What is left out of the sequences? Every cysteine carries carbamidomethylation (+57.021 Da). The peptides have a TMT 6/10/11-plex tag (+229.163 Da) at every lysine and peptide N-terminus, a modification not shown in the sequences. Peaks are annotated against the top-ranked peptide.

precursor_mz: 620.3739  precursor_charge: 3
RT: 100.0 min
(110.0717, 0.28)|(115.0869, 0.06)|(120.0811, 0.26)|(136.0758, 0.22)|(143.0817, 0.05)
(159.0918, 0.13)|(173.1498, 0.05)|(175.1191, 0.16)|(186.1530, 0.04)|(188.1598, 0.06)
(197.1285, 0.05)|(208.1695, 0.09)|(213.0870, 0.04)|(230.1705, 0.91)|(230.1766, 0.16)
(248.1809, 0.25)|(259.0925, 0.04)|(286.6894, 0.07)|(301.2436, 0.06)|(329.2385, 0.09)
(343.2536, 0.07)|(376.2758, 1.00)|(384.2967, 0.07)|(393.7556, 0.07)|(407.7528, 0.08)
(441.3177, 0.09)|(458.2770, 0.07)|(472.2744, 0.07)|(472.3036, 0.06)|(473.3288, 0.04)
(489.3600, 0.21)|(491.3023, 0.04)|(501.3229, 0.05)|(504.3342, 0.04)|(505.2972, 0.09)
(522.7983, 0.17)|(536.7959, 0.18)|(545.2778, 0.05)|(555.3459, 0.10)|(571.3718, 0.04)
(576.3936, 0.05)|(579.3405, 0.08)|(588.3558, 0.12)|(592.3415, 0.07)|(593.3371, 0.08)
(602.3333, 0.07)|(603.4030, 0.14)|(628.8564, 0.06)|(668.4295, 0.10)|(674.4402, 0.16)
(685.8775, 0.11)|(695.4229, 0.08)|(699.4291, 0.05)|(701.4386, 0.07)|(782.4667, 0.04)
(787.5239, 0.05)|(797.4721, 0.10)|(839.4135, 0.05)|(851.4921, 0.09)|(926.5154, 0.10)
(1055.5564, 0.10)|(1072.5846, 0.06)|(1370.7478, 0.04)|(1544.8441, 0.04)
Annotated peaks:
376.2758 y1 +K
489.3600 y2 +L
603.4030 y3 +N
674.4402 y4 +A
787.5239 y5 +L
329.2385 b1 +V
286.6894 b3++ +SR
407.7528 b5++ +LE
472.2744 b6++ +E
1072.5846 b7 +E
536.7959 b7++
593.3371 b8++ +L
628.8564 b9++ +A
1370.7478 b10 +N
685.8775 b10++
555.3459 b3-NH3
668.4295 b4-NH3
797.4721 b5-NH3
926.5154 b6-NH3
1055.5564 b7-NH3
301.2436 a1
230.1705 intact tag
Matches:
1. VSRLEEELANLK | 99%
Molecular formula: C76[13C]8H145N19[15N]2O25; Monoisotopic mass: 1858.0930 Da; Error: +3.7 ppm; Bonds covered: 9 of 11; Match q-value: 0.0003; Taxon: Homo sapiens

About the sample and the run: Sample species: Homo sapiens. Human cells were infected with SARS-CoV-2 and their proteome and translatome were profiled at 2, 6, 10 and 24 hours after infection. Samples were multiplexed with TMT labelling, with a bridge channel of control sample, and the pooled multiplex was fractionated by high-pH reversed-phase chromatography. The sample: run type: fraction series; material: cells; fraction: 5. enzyme=trypsin. Spectra were recorded on Q Exactive HF using HCD fragmentation.